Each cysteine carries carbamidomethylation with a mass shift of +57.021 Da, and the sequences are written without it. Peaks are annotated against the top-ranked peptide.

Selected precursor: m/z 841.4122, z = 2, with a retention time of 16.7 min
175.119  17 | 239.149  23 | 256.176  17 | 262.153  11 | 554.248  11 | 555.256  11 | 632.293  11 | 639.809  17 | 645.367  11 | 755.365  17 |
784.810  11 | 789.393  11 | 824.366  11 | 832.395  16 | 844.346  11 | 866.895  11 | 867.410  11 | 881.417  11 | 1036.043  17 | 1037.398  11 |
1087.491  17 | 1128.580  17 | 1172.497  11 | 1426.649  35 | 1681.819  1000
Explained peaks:
m/z 1681.819: prec+
m/z 1426.649: y11+
m/z 239.149: b2-NH3+
m/z 1128.580: b9+
m/z 175.119: y1+
m/z 256.176: b2+
m/z 832.395: prec-H2O++
m/z 262.153: y2+
m/z 554.248: y4+
Matches:
1. VRPLEEQFEYESR - high
Modified residues: none | Monoisotopic mass: 1680.8107 Da | Precursor mass error: -0.5 ppm | Explained intensity: 85% | Cleavages seen: 4 of 12 | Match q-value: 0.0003 | Observed mass: 1680.810 Da | Residues whose order the peaks leave open: V1-R2, P3-E9, Y10-E11

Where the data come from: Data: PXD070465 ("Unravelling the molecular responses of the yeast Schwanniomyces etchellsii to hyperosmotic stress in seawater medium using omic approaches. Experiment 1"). The sample: organism: Schwanniomyces etchellsii; strain: CECT 11406; material: yeast cells. The proteins had been digested by trypsin. Note that the instrument was TripleTOF 6600+.